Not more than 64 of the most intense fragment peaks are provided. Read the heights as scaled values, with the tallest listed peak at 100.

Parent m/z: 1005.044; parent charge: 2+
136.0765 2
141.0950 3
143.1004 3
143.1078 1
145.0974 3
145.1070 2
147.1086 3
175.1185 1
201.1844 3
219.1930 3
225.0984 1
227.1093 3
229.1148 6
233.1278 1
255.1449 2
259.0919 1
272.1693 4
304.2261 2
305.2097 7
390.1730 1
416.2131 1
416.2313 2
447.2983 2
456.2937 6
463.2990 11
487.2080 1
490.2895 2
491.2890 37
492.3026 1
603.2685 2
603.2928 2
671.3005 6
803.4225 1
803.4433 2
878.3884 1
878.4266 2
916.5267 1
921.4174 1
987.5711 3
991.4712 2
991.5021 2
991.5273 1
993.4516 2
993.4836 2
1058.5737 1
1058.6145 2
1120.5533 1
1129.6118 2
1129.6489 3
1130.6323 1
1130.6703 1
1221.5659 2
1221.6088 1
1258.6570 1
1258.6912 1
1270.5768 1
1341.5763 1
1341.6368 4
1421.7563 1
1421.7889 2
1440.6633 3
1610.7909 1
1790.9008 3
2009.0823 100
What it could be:
1) (itraq8)-WPYEAAAIAFEAIPR: 99%
Modifications: an iTRAQ 8-plex tag on the N-terminus | Elemental formula: C89[13C]7H141N22[15N]O24 | Theoretical neutral mass: 2008.0725 Da | Share of listed intensity explained: 63% | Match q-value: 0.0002 | Neutral mass: 2008.073 Da
Explained peaks: imm(Y) (136.0765); y1 (175.1185); y2-NH3 (255.1449); y2 (272.1693); y4 (456.2937); a1 (463.2990); b1 (491.2890); y7 (803.4433); y8 (916.5267); y9 (987.5711); y10 (1058.6145); y11 (1129.6489); y12 (1258.6912); y13 (1421.7563); p (2009.0823)

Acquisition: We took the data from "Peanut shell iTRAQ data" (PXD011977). Sample origin: Arachis hypogaea. Proteolysis was carried out with trypsin. Instrument | TripleTOF 5600.